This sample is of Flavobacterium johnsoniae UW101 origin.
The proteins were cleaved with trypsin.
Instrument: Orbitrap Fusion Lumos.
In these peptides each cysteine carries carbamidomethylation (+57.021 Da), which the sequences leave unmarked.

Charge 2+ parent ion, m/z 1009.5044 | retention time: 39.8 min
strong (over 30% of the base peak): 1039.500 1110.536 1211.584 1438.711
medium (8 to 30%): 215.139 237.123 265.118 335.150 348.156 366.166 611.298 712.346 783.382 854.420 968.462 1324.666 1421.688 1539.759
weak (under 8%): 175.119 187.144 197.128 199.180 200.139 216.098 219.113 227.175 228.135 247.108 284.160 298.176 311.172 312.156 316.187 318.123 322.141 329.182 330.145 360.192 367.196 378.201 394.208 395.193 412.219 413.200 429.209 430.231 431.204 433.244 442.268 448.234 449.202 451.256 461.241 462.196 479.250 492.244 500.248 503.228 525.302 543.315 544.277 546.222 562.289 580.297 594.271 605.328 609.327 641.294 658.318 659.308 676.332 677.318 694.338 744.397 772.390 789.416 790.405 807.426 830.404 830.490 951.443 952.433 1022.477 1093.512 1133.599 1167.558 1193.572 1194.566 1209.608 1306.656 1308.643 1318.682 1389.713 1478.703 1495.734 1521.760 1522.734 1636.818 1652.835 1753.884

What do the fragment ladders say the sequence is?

At charge 2+, a precursor m/z of 1009.5044 gives a neutral mass of 2016.994 Da.

y series, C-terminal end first, starting from the mass of water plus a proton (19.018):
y1 175.119: +156.101 = R
y2 335.150: +160.031 = C(+57.02)
y3 448.234: +113.084 = L/I
y4 611.298: +163.064 = Y
y5 712.346: +101.048 = T
y6 783.382: +71.036 = A
y7 854.420: +71.038 = A
y8 968.462: +114.042 = N
y9 1039.500: +71.038 = A
y10 1110.536: +71.036 = A
y11 1211.584: +101.048 = T
y12 1324.666: +113.082 = L/I
y13 1438.711: +114.045 = N
y14 1539.759: +101.048 = T
y15 1652.835: +113.076 = L/I
y16 1753.884: +101.049 = T
The whole peptide (MH+) lies 264.12 above the last y ion, matching a gap that fits T + Y (order open)

b series, N-terminal residue first, counted from a proton (1.007):
b2 265.118: +264.111 = a gap that fits T + Y (order open)
b3 366.166: +101.048 = T
b4 479.250: +113.084 = L/I
b5 580.297: +101.047 = T
b6 694.338: +114.041 = N
b7 807.426: +113.088 = L/I
b 1306.656: +499.230 = an open gap

What the steps support is <264.111>TLTNLTAANAATYLCR; they leave the rest open. L = Leu or Ile.

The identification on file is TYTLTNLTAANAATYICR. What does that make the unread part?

264.111 Da is TY, whose residues add up to 264.111.
Peptide mass: 2016.994 Da (calculated).

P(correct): 0.99
Peak annotations: y_11 at 1211.584, y_10 at 1110.536, y_9 at 1039.500, y_13 at 1438.711, y_14 at 1539.759, y_8 at 968.462, y_12 at 1324.666, b_3-H2O at 348.156, b_2 at 265.118, a_2 at 237.123, b_3 at 366.166, y_6 at 783.382, y_7 at 854.420, y_5 at 712.346, internal TL at 215.139, y_2 at 335.150, y_4 at 611.298, y_13-NH3 at 1421.688, y_1 at 175.119, internal TL-CO at 187.144, y_3 at 448.234, b_4-H2O at 461.241, y_11-NH3 at 1194.566, internal TLT-H2O at 298.176, internal TN at 216.098, y_2-NH3 at 318.123, internal LTN at 329.182, internal LTN-H2O at 311.172, y_14-NH3 at 1522.734, y_15 at 1652.835, internal TLT at 316.187, b_6-H2O at 676.332, b_6-NH3 at 677.318, y_9-NH3 at 1022.477, y_11-H2O at 1193.572, b_5-H2O at 562.289, b_7 at 807.426, b_2-H2O at 247.108, internal YTL-H2O at 360.192, b_14-H2O at 1389.713, internal TLTN at 430.231, b_7-NH3 at 790.405, b_4 at 479.250, y_8-NH3 at 951.443, y_3-NH3 at 431.204, b_6 at 694.338, b_7-H2O at 789.416, y_16 at 1753.884, b_5 at 580.297, b_13 at 1306.656, internal TL-H2O at 197.128, internal NL at 228.135, y_10-NH3 at 1093.512, internal LTNL at 442.268, y_4-NH3 at 594.271, internal YTL at 378.201, y_14-H2O at 1521.760, internal NL-CO at 200.139, a_4 at 451.256